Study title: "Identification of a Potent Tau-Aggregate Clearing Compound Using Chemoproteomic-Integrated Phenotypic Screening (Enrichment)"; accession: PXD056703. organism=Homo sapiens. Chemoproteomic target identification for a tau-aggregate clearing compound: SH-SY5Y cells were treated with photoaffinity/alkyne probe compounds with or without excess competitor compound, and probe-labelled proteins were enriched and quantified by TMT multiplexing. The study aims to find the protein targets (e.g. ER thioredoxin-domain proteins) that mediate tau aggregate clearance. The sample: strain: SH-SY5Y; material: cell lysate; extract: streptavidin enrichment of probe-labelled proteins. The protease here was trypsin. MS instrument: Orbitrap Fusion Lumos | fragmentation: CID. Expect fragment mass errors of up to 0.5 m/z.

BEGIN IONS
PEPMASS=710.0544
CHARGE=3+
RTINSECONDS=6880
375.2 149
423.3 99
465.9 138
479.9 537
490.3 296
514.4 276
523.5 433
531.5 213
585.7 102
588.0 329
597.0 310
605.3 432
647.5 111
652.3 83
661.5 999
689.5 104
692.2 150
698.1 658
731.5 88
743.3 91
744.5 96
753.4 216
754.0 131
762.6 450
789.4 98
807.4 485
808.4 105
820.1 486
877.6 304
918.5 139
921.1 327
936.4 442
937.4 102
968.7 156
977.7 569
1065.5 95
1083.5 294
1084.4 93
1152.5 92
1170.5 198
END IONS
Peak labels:
375.2,y3
423.3,b6++
479.9,b7++
490.3,y4
514.4,b8-H2O++
523.5,b8++
585.7,y10++
588.0,b9-H2O++
597.0,b9++
605.3,y5
661.5,b10++
731.5,b4
753.4,b12-H2O++
762.6,b12++
789.4,y7-H2O
807.4,y7
808.4,y7 13C
820.1,b13++
877.6,b14++
921.1,b15++
936.4,y8
937.4,y8 13C
968.7,b16-H2O++
977.7,b16++
1065.5,y9-H2O
1083.5,y9
1084.4,y9 13C
1152.5,y10-H2O
1170.5,y10
First choice: (+229.16)-KLFIGGLSFETTDDSLR
Reliability: 0.90
Lower-ranked matches: K(+229.16)LFIGGLSFETTDDSLR 0.10
Monoisotopic mass: 2127.1415 Da | Precursor mass error: -0.0 ppm | Bond coverage: 11 of 16 | Taxon: Homo sapiens